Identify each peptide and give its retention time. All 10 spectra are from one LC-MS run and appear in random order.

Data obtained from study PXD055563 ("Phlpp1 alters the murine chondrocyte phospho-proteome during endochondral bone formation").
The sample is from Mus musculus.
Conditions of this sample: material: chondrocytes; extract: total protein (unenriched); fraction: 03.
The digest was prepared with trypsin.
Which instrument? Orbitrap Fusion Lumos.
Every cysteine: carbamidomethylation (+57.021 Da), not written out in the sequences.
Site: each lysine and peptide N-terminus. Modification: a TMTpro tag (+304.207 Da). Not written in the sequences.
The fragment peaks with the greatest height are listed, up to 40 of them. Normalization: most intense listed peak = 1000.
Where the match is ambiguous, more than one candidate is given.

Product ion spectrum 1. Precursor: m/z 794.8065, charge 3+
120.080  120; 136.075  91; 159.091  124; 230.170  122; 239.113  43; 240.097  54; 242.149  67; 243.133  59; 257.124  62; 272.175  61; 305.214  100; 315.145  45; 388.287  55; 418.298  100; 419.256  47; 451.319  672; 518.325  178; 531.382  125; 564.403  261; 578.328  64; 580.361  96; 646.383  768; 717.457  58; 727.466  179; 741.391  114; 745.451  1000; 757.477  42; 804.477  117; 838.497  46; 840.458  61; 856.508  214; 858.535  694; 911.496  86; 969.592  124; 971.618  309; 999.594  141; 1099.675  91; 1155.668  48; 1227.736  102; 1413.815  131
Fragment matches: b5 (745.451), b4 (646.383), b6 (858.535), y1 (451.319), b7 (971.618), y2 (564.403), y4 (856.508), y3 (727.466), b3 (518.325), b10 (1413.815), y5 (969.592), W immonium (159.091), b9 (1227.736), intact tag (305.214), b8 (1099.675), Y immonium (136.075), internal LQ (242.149), internal QQ (257.124), internal IE (243.133), a5 (717.457), y6 (1155.668), b2 (419.256), y4-H2O (838.497), internal QW (315.145)
Candidates:
1. GGVQVLLQQWIEYIK | 0.99
Eluted at 132.9 min

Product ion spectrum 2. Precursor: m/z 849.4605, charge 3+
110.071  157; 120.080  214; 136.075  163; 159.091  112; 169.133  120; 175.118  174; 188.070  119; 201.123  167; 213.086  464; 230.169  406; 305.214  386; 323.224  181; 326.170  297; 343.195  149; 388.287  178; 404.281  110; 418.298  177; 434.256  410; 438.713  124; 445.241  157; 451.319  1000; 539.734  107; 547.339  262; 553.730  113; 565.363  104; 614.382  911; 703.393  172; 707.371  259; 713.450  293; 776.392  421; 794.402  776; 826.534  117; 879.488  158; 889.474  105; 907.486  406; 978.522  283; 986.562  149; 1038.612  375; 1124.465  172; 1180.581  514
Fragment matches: y1 (451.319), y2 (614.382), b4 (794.402), b8 (1180.581), internal PD (213.086), b4-H2O (776.392), b1 (434.256), b5 (907.486), intact tag (305.214), y6 (1038.612), internal PDL (326.170), y3 (713.450), b6 (978.522), b2 (547.339), b3 (707.371), internal SL (201.123), Y immonium (136.075), a5 (879.488), y4 (826.534), b5-H2O (889.474)
Candidates:
1. ELCSLASDLSQPDLVYK | 0.99
Eluted at 109.6 min

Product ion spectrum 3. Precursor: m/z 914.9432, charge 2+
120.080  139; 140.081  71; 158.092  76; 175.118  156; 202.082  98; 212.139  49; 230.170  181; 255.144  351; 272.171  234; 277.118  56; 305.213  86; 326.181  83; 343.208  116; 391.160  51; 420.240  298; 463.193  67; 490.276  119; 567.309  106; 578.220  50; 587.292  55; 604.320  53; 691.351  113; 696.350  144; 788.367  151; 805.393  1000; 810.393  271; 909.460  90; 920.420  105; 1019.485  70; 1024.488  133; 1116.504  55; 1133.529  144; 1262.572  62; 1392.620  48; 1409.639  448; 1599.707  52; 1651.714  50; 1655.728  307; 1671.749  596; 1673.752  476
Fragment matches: y7 (805.393), y12 (1409.639), y2-NH3 (255.144), b1 (420.240), b4 (810.393), y2 (272.171), y1 (175.118), y7-NH3 (788.367), b3 (696.350), y10 (1133.529), F immonium (120.080), b6 (1024.488), y4 (490.276), y3 (343.208), y6 (691.351), b2 (567.309), y8 (920.420), internal NS (202.082), b5 (909.460), intact tag (305.213), y3-NH3 (326.181), y1-NH3 (158.092), y9 (1019.485), internal NSNF (463.193), y11 (1262.572), internal FE (277.118), y5-NH3 (587.292), y10-NH3 (1116.504), y5 (604.320), internal FEN (391.160), y12-NH3 (1392.620)
Candidates:
1. DFENVDNSNFAPR | 0.99
Eluted at 70.1 min

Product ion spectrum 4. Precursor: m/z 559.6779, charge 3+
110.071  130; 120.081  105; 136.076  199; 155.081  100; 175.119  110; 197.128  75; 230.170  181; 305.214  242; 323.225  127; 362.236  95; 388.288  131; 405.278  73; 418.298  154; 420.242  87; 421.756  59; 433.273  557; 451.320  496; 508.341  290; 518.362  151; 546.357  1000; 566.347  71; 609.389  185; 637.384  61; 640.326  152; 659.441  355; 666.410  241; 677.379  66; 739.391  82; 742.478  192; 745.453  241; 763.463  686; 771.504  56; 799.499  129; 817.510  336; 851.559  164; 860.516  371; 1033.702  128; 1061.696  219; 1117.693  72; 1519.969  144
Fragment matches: b3 (546.357), y5 (763.463), b2 (433.273), y1 (451.320), y6 (860.516), b4 (659.441), b6 (817.510), y2 (508.341), intact tag (305.214), y5-H2O (745.453), y4 (666.410), b5-H2O (742.478), y3 (609.389), a3 (518.362), b6-H2O (799.499), internal GP (155.081), b1 (362.236), a2 (405.278), y6-H2O++ (421.756)
Candidates:
1. GAILTGPPGTGK | 0.99
Eluted at 72.6 min

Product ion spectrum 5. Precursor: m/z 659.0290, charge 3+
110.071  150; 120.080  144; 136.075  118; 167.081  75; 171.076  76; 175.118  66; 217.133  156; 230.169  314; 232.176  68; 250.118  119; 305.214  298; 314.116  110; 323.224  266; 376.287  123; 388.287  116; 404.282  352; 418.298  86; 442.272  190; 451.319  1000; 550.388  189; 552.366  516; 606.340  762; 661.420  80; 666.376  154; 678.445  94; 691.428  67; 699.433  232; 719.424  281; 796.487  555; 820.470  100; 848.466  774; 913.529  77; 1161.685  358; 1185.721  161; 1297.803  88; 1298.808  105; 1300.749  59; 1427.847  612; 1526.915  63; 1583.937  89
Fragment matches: y1 (451.319), b5 (848.466), b3 (606.340), y4 (796.487), y2 (552.366), b1 (404.282), intact tag (305.214), b4 (719.424), y3 (699.433), F immonium (120.080), a1 (376.287), a5 (820.470), a4 (691.428)
Candidates:
1. VSDIEPSM[Oxidation]PFTK | 0.99
Eluted at 80.7 min

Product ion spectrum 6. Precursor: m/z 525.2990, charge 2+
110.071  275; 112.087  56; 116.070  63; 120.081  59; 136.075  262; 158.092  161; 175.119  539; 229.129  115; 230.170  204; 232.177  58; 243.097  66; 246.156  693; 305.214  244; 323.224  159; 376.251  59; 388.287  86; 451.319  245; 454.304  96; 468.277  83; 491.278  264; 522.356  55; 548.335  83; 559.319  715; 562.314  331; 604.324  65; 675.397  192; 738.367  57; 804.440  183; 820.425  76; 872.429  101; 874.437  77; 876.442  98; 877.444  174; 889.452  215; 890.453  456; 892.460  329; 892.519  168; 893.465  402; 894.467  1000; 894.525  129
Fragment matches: y5 (559.319), y2 (246.156), y1 (175.119), b3 (562.314), b2 (491.278), intact tag (305.214), b4 (675.397), b5 (804.440), y1-NH3 (158.092), y2-NH3 (229.129), b1 (376.251), R-NH3 immonium (112.087)
Candidates:
1. ADALEAR | 0.99
Eluted at 43.9 min

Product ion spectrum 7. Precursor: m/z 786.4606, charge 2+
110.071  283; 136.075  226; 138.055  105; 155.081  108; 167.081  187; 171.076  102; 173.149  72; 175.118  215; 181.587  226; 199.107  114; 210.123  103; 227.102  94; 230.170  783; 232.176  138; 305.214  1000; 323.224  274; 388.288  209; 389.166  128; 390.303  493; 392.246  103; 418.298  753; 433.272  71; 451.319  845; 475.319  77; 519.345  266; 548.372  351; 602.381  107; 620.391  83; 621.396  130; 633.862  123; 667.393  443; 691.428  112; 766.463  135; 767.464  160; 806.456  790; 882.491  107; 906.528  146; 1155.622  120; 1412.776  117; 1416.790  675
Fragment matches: intact tag (305.214), y1 (451.319), b5 (806.456), b1 (418.298), a1 (390.303), y3 (667.393), b2 (519.345), y4 (766.463), internal TTAD (389.166), b4 (691.428), b3-H2O (602.381), b3 (620.391)
Candidates:
1. ITTADVSEK | 0.99
Eluted at 63.9 min

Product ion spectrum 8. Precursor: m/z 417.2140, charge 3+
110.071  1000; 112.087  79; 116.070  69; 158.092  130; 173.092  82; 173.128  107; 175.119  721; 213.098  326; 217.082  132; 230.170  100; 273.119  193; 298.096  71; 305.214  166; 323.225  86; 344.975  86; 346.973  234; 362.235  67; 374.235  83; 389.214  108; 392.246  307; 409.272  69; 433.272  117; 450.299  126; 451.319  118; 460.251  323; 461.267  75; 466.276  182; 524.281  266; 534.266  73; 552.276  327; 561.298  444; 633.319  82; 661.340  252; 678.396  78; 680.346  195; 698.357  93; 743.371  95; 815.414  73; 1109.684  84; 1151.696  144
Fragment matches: H immonium (110.071), y1 (175.119), y5 (561.298), b2 (552.276), y4 (460.251), b1 (392.246), a2 (524.281), a3 (661.340), y6-H2O (680.346), y2-NH3 (273.119), intact tag (305.214), y1-NH3 (158.092), y3 (389.214), y6 (698.357), internal TA (173.092), R-NH3 immonium (112.087), b2-H2O (534.266), internal CH (298.096)
Candidates:
1. SCHTAVDR | 0.99
Eluted at 17.6 min

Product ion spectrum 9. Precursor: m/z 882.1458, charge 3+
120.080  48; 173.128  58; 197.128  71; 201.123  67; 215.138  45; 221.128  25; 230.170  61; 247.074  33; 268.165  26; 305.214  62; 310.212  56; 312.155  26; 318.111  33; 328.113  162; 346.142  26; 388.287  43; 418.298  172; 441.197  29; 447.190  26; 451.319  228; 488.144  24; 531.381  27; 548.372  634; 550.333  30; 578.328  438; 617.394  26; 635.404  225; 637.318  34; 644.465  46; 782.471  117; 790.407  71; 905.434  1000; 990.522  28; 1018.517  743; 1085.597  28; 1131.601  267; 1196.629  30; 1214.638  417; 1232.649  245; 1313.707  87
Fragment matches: b5 (905.434), b6 (1018.517), y2 (548.372), b2 (578.328), b8-H2O (1214.638), b7 (1131.601), b8 (1232.649), y1 (451.319), y3 (635.404), b1 (418.298), internal PDD (328.113), y4 (782.471), y9 (1313.707), b4 (790.407), internal IT-H2O (197.128), internal TV (201.123), intact tag (305.214), internal TV-CO (173.128), F immonium (120.080), internal IT (215.138), internal MD (247.074), internal MDA (318.111), a2 (550.333), internal PDDL (441.197), a6 (990.522), internal TVMD (447.190), internal VMD (346.142), y3-H2O (617.394), internal CPDD (488.144)
Candidates:
1. LCPDDLITVMDAITFSPK | 0.99
Eluted at 132.6 min

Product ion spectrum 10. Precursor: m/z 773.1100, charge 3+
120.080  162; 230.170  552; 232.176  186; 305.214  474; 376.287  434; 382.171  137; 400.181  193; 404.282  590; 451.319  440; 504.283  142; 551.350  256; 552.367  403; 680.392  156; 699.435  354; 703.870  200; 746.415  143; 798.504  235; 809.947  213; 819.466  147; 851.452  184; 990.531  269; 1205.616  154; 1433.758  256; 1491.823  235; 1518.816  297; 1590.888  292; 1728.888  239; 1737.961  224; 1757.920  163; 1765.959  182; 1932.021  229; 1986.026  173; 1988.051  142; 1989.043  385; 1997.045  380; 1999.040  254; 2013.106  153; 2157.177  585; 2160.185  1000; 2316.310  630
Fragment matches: b1 (404.282), intact tag (305.214), y1 (451.319), a1 (376.287), y2 (552.367), y3 (699.435), b6-NH3 (990.531), b2 (551.350), y4 (798.504), a13 (1737.961), b12++ (809.947), b10++ (703.870), internal PTNS (400.181), b5 (851.452), b13 (1765.959), F immonium (120.080), b3 (680.392), y12++ (819.466), b6++ (504.283)
Candidates:
1. VFEGNRPTNSIVFTK | 0.99
Eluted at 83.0 min